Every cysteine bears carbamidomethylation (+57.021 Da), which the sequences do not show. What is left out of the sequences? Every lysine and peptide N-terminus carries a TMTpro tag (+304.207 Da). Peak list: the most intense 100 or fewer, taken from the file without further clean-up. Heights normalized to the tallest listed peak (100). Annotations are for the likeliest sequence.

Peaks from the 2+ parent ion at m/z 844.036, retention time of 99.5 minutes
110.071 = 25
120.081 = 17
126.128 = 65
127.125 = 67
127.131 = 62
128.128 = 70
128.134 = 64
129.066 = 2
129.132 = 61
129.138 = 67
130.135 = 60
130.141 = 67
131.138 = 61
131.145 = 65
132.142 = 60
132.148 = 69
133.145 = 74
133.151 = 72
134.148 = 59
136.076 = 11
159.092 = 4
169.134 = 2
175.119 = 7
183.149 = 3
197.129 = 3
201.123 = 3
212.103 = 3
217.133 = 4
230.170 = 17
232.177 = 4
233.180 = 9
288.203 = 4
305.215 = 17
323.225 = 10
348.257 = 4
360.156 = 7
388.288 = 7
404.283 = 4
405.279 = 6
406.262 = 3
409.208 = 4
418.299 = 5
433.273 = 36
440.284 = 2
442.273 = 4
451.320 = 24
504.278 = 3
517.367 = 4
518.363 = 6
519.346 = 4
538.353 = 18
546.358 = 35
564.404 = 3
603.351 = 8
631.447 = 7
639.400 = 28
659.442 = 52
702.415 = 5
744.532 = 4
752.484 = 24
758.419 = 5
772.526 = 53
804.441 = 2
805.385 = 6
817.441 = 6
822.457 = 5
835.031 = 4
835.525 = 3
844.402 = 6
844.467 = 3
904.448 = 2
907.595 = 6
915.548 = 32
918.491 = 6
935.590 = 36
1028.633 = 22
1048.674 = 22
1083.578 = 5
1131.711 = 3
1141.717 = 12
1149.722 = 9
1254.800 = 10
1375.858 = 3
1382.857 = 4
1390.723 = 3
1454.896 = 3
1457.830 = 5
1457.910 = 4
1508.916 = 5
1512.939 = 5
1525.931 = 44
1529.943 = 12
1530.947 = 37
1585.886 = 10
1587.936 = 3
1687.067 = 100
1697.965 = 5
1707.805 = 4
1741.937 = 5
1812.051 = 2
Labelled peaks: y1 +K at 451.320 | y2 +S at 538.353 | y3 +T at 639.400 | y4 +L at 752.484 | y5 +Y at 915.548 | y6 +L at 1028.633 | y7 +L at 1141.717 | y8 +L at 1254.800 | b1 +Q at 433.273 | b2 +L at 546.358 | b3 +L at 659.442 | b4 +L at 772.526 | b5 +Y at 935.590 | b6 +L at 1048.674 | b7 +T at 1149.722 | b7-H2O at 1131.711 | a1 at 405.279 | a2 at 518.363 | a3 at 631.447 | a4 at 744.532 | a5 at 907.595 | precursor-H2O 2+ at 835.031 | precursor at 1687.067 | immonium Y at 136.076 | intact tag at 305.215 | tag reporter at 126.128 | tag reporter at 127.125 | tag reporter at 127.131 | tag reporter at 128.128 | tag reporter at 128.134 | tag reporter at 129.132 | tag reporter at 129.138 | tag reporter at 130.135 | tag reporter at 130.141 | tag reporter at 131.138 | tag reporter at 131.145 | tag reporter at 132.142 | tag reporter at 132.148 | tag reporter at 133.145 | tag reporter at 133.151 | tag reporter at 134.148 | precursor-H2O 2+ 13C at 835.525
Match: QLLLYLTSK - confident, 99%
Chemical formula: C67[13C]14H137N13[15N]4O20 | Intensity explained: 81% | Cleavages seen: 8 of 8 | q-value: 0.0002 | Protein match: E3 ubiquitin-protein ligase TRIP12 (Trip12, F1LP64) | Protein's organism: Rattus norvegicus | Measured neutral mass: 1686.057 Da | Order not fixed by the main ion series: none

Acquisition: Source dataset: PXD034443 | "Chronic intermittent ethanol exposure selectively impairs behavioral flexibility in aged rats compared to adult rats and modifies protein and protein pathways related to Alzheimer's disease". Material from Rattus norvegicus was analysed. Sample details: material: hippocampus; time: young adult (8 weeks old at start); tmt mix: ethanol gavage and water gavage rats; fraction: 6. Digestion was done with trypsin. Instrument: Q Exactive HF.